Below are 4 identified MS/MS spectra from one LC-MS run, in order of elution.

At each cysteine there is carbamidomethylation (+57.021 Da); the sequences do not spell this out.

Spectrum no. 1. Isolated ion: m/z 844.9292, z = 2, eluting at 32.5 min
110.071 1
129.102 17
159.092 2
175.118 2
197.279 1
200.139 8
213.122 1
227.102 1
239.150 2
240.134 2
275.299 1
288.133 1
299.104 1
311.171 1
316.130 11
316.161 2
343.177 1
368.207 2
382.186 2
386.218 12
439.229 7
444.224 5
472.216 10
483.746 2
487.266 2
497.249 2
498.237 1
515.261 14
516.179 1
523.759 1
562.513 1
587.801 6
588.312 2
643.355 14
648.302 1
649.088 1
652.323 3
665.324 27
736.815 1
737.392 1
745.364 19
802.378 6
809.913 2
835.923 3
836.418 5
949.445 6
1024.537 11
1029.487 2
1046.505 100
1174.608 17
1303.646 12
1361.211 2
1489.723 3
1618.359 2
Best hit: AKWEKPFHPEYTR
Est. probability: 0.99
Calculated mass: 1687.8471 Da; Taxon: Homo sapiens
Peak assignments: H immonium = 110.07; W immonium = 159.09; y_1 = 175.12; b_2 = 200.14; internal-PE = 227.10; internal-WE-CO = 288.13; internal-WE = 316.13; b_3-H2O = 368.21; internal-PFH = 382.19; b_3 = 386.22; y_3 = 439.23; internal-KWE = 444.22; a_4 = 487.27; b_4-H2O = 497.25; b_4-NH3 = 498.24; b_4 = 515.26; y_8^2 = 523.76; y_9^2 = 587.80; b_5 = 643.36; y_5-NH3 = 648.30; y_10^2 = 652.32; y_5 = 665.32; y_11^2 = 745.36; y_6 = 802.38; p-H2O^2 = 835.92; p-NH3^2 = 836.42; y_7 = 949.45; b_8 = 1024.54; y_8-NH3 = 1029.49; y_8 = 1046.51; y_9 = 1174.61; y_10 = 1303.65; y_11 = 1489.72

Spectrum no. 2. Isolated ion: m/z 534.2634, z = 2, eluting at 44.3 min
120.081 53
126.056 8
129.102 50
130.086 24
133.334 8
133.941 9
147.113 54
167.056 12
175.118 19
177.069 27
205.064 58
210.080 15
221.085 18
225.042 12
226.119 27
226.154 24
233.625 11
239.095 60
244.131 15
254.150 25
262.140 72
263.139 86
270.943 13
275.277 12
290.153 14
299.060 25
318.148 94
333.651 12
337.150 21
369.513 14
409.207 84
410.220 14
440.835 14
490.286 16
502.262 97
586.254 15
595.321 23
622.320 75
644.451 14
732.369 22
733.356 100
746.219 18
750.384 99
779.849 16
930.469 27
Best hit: M(ox)GIQNVFDK
Est. probability: 0.99
Calculated mass: 1066.5117 Da; Taxon: Homo sapiens
Peak assignments: F immonium = 120.08; y_1-H2O = 129.10; y_1-NH3 = 130.09; y_1 = 147.11; a_2 = 177.07; b_2 = 205.06; y_2-H2O = 244.13; b_3-CH4SO = 254.15; y_2 = 262.14; a_3 = 290.15; b_3 = 318.15; y_3 = 409.21; p-CH4SO^2 = 502.26; b_6-CH4SO = 595.32; y_5 = 622.32; y_6-H2O = 732.37; y_6-NH3 = 733.36; y_6 = 750.38

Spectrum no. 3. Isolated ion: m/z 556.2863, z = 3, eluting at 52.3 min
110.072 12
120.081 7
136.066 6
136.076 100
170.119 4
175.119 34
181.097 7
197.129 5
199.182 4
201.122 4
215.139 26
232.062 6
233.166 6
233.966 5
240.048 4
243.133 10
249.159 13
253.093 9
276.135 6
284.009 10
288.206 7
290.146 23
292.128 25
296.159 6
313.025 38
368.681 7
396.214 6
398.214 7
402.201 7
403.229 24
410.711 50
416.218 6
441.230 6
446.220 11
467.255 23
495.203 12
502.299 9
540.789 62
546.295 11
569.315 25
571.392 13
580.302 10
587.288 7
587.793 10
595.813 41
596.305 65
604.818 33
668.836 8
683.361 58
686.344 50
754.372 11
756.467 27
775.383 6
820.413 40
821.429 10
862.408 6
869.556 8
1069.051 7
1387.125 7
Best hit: (pyro)-QALYQFLHNGSHLR
Est. probability: 0.99
Calculated mass: 1665.8376 Da; Taxon: Homo sapiens
Peak assignments: H immonium = 110.07; F immonium = 120.08; Y immonium = 136.08; y_1 = 175.12; internal-QF = 276.14; y_2 = 288.21; internal-YQ = 292.13; b_3 = 296.16; y_7-NH3^2 = 402.20; y_7^2 = 410.71; y_8^2 = 467.26; y_9^2 = 540.79; y_5 = 569.32; b_5 = 587.29; y_10-H2O^2 = 595.81; y_10-NH3^2 = 596.31; y_10^2 = 604.82; y_6 = 683.36; y_11^2 = 686.34; y_7 = 820.41

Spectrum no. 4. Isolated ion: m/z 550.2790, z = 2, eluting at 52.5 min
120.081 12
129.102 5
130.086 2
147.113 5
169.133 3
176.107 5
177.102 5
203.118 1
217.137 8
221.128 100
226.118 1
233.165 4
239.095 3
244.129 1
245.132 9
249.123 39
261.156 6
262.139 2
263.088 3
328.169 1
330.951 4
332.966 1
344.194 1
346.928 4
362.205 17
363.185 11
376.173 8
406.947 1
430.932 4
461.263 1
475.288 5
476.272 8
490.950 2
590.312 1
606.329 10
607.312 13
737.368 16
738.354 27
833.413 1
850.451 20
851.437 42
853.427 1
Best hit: TFLMMITN(deam)K
Est. probability: 0.99
Calculated mass: 1098.5453 Da; Taxon: Homo sapiens
Peak assignments: F immonium = 120.08; y_1-H2O = 129.10; y_1-NH3 = 130.09; y_1 = 147.11; internal-LM-CO = 217.14; a_2 = 221.13; y_2-H2O = 244.13; internal-LM = 245.13; b_2 = 249.12; y_2 = 262.14; internal-MM = 263.09; b_3-H2O = 344.19; b_3 = 362.21; y_3 = 363.19; internal-LMM = 376.17; y_4 = 476.27; y_5 = 607.31; b_6 = 737.37; y_6 = 738.35; y_7 = 851.44

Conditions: Source species: Homo sapiens. Protein cleavage by trypsin. Fragmentation used: HCD.